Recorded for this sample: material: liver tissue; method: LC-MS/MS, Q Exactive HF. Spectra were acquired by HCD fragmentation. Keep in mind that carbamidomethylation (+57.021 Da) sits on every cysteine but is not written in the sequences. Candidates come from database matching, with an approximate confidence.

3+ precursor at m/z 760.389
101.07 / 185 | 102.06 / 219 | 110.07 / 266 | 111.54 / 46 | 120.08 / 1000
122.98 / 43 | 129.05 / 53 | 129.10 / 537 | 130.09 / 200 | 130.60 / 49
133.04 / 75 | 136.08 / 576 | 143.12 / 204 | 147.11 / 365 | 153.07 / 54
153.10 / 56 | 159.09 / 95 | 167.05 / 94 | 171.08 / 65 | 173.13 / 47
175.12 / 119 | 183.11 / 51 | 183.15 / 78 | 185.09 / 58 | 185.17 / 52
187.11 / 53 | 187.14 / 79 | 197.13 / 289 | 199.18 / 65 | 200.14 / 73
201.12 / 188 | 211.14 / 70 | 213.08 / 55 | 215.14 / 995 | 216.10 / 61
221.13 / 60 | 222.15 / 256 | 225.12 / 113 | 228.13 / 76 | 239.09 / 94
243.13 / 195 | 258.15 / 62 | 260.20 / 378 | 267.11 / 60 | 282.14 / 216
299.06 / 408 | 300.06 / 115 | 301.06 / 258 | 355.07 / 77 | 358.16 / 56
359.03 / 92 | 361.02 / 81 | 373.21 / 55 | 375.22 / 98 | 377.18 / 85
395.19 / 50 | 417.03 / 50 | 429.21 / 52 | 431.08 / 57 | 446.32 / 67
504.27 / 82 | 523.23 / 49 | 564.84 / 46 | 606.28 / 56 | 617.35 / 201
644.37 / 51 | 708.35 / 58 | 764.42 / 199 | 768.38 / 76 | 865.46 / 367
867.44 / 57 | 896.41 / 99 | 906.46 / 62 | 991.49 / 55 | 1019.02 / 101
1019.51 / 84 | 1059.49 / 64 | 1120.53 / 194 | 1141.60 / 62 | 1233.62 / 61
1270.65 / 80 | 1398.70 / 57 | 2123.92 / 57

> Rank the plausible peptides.
ELSTALEHQEYITFLEDLK - 0.99

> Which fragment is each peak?
immonium F (120.08) | a2 (215.14) | immonium Y (136.08) | y1-H2O (129.10) | y2 (260.20) | y7 (865.46) | y1 (147.11) | immonium H (110.07) | a1 (102.06) | y5 (617.35) | y1-NH3 (130.09) | y6 (764.42) | b2 (243.13) | b10-H2O (1120.53) | LS internal (201.12) | immonium Q (101.07) | b2-H2O (225.12) | y17²⁺ (1019.02) | y3 (375.22) | y4 (504.27) | y10 (1270.65) | y12²⁺ (768.38) | y9 (1141.60) | EH internal (267.11) | y11 (1398.70) | LED internal (358.16) | LSTA internal (373.21) | b9-H2O (991.49) | LS-H2O internal (183.11) | y2²⁺ (130.60) | LS-CO internal (173.13)

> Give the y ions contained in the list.
y1, y2, y3, y4, y5, y6, y7, y9, y10, y11, y12 and y17.